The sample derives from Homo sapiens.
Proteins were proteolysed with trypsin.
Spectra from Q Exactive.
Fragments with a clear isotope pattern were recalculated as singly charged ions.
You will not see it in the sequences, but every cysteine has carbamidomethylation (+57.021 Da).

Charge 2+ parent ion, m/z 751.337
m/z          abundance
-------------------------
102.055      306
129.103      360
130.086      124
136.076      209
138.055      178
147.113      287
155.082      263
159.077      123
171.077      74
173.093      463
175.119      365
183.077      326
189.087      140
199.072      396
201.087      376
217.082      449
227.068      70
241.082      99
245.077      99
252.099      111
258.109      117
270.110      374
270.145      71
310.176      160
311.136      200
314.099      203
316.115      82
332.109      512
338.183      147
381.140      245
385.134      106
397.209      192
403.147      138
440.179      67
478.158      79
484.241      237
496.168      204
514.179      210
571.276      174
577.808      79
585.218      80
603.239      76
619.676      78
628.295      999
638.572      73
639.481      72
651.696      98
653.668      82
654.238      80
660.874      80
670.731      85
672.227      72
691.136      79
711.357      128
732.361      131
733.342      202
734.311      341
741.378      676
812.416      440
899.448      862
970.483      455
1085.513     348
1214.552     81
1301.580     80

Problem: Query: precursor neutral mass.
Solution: It is 1500.659 Da, since (m/z − 1.00728) × 2 gives that value.

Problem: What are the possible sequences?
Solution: EASEDASALGSSSYK (99%)

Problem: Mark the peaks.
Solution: a(1) 102.055, y(1)-H2O 129.103, y(1)-NH3 130.086, immonium Y 136.076, y(1) 147.113, int(AS) 159.077, a(2) 173.093, b(2)-H2O 183.077, int(SE-CO) 189.087, int(SE-H2O) 199.072, b(2) 201.087, int(SE) 217.082, int(ED-H2O) 227.068, int(ED) 245.077, b(3)-H2O 270.110, y(2) 310.176, int(SED-H2O) 314.099, int(EDA) 316.115, int(SED) 332.109, y(3) 397.209, int(ASED) 403.147, y(4) 484.241, b(5)-H2O 514.179, y(5) 571.276, b(6)-H2O 585.218, y(6) 628.295, y(7) 741.378, y(8) 812.416, y(9) 899.448, y(10) 970.483, y(11) 1085.513, y(12) 1214.552, y(13) 1301.580

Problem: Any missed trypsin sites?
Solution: Zero.

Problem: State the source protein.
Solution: Probable RNA-binding protein 19 (RBM19, Q9Y4C8), residues 483 to 497.